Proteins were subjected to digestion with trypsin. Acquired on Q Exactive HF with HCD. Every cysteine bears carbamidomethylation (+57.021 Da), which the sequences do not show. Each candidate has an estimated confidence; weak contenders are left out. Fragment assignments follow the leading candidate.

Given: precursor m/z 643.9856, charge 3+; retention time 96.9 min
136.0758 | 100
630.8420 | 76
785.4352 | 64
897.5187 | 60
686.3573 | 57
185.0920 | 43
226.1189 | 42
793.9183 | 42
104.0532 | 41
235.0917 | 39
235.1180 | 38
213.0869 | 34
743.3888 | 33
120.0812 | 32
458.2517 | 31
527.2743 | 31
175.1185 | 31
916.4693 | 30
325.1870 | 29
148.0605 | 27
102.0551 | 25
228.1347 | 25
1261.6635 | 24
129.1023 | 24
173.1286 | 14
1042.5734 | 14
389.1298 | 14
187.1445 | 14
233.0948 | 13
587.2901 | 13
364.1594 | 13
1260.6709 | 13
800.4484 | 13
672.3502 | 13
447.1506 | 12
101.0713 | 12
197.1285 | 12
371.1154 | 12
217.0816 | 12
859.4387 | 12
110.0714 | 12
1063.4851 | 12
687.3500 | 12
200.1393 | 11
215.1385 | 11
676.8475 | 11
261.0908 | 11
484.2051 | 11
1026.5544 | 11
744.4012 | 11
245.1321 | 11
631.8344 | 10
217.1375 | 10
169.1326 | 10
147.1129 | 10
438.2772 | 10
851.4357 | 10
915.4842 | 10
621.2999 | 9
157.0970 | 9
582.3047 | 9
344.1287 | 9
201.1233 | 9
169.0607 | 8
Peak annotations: 175.1185 is y1 +R; 800.4484 is y7; 897.5187 is y8 +P; 1026.5544 is y9 +E; 582.3047 is y10++ +H; 1260.6709 is y11 +P; 630.8420 is y11++; 743.3888 is y13++ +PQ; 793.9183 is y14++ +T; 859.4387 is y15++ +M; 213.0869 is b2 +DP; 344.1287 is b3 +M; 686.3573 is y12-NH3++; 185.0920 is a2; 364.1594 is internal PHE; 101.0713 is immonium Q; 102.0551 is immonium E; 104.0532 is immonium M; 110.0714 is immonium H
Ranked matches:
- DPMTPQPHEPDINALVR [0.99]
Theoretical neutral mass: 1928.9414 Da | Cleavages seen: 9 of 16 | Measured neutral mass: 1928.935 Da